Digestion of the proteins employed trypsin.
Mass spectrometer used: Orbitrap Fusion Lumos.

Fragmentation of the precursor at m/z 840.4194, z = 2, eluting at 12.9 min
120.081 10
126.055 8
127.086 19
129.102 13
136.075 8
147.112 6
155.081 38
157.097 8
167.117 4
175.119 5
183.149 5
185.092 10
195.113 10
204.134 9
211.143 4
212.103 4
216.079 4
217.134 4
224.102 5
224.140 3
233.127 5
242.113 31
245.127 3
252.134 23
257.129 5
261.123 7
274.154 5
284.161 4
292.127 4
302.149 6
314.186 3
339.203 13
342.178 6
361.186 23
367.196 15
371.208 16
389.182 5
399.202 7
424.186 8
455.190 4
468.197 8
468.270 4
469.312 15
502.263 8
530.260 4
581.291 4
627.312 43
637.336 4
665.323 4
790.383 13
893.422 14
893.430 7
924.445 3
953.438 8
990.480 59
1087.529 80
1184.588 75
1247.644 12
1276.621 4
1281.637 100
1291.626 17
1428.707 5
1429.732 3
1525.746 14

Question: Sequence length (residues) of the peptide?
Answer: Residues: 17.

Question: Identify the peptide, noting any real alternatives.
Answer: GPPFPPPPPGAMFGASR (99%)

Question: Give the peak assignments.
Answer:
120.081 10 immonium F
126.055 8 none
127.086 19 a2
129.102 13 none
136.075 8 none
147.112 6 none
155.081 38 b2
157.097 8 none
167.117 4 int(PP-CO)
175.119 5 y1
183.149 5 none
185.092 10 none
195.113 10 int(PP)
204.134 9 none
211.143 4 none
212.103 4 none
216.079 4 none
217.134 4 none
224.102 5 none
224.140 3 a3
233.127 5 none
242.113 31 none
245.127 3 y2-NH3
252.134 23 b3
257.129 5 none
261.123 7 none
274.154 5 none
284.161 4 none
292.127 4 none
302.149 6 none
314.186 3 none
339.203 13 none
342.178 6 int(PPF)
361.186 23 none
367.196 15 none
371.208 16 a4
389.182 5 none
399.202 7 b4
424.186 8 none
455.190 4 none
468.197 8 none
468.270 4 none
469.312 15 none
502.263 8 none
530.260 4 none
581.291 4 none
627.312 43 none
637.336 4 none
665.323 4 none
790.383 13 none
893.422 14 none
893.430 7 y9
924.445 3 none
953.438 8 none
990.480 59 y10
1087.529 80 y11
1184.588 75 y12
1247.644 12 none
1276.621 4 none
1281.637 100 y13
1291.626 17 none
1428.707 5 y14
1429.732 3 none
1525.746 14 y15

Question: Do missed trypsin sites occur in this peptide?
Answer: Zero.